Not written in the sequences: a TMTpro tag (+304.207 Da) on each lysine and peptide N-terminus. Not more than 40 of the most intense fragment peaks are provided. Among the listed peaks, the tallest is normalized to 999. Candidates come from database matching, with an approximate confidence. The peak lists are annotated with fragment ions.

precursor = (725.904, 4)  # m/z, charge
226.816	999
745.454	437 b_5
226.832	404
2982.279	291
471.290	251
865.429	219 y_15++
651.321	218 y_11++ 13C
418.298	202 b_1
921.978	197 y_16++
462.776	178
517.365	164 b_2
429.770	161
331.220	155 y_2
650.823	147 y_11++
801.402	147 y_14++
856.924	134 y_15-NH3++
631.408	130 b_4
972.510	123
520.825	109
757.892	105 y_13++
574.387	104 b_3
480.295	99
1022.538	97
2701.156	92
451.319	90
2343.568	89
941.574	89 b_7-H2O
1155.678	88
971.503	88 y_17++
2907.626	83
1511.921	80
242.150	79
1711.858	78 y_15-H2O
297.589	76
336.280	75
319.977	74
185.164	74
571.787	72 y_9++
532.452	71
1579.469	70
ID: IVGGNLTVLQSTLGTPWQVDADRR - 99%
Modifications: only the fixed ones; Backbone bonds with an ion: 13 of 23; Protein: Microcin C7 self-immunity protein (mccF, Q6MLQ7); Residues: 180-203; Neutral mass: 2899.587 Da; Order not fixed by the main ion series: L6-T7, T12-L13, G14-T15, P16-D22

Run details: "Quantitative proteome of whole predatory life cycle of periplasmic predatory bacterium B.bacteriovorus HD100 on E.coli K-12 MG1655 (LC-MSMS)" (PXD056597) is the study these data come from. Source species: Bdellovibrio bacteriovorus HD100. Recorded for this sample: strain: HD100 and K-12 MG1655; material: cell pellet; genotype: wild type; medium: Ca/HEPES buffer. The protease here was trypsin. Run on Orbitrap Fusion Lumos.